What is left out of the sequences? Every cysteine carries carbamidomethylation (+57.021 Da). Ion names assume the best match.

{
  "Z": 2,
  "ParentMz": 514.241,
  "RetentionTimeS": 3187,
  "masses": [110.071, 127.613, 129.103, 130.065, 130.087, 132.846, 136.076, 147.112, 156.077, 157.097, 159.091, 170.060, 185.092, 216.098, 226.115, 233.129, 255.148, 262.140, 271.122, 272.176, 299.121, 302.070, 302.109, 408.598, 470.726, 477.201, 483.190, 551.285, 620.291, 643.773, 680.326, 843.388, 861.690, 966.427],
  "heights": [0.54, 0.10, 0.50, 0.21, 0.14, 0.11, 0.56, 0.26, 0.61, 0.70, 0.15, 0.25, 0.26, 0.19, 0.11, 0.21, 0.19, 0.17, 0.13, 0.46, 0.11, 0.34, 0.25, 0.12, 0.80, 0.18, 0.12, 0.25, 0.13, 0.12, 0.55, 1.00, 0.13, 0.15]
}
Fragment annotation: {"y1": 147.112, "y2": 262.140, "y4": 551.285, "y5": 680.326, "y6": 843.388, "y7++": 470.726, "b2": 185.092, "b4": 477.201, "y1-H2O": 129.103, "y1-NH3": 130.087, "a2": 157.097, "int. YEW[+3.9949]": 483.190, "immonium Y": 136.076, "immonium W": 159.091}
Possible sequences: {"SPYEW[+3.9949]VDK": 0.90}
Modifications: oxidation to kynurenine on W5 | Bonds covered: 6 of 7 | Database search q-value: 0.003 | Precursor neutral mass: 1026.467 Da

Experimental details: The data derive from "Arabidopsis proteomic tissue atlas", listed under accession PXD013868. This sample is of Arabidopsis thaliana origin. Sample details: strain: Columbia-0; genotype: wild type. Digest: trypsin. The measurements used Q Exactive HF as the mass spectrometer and HCD for fragmentation.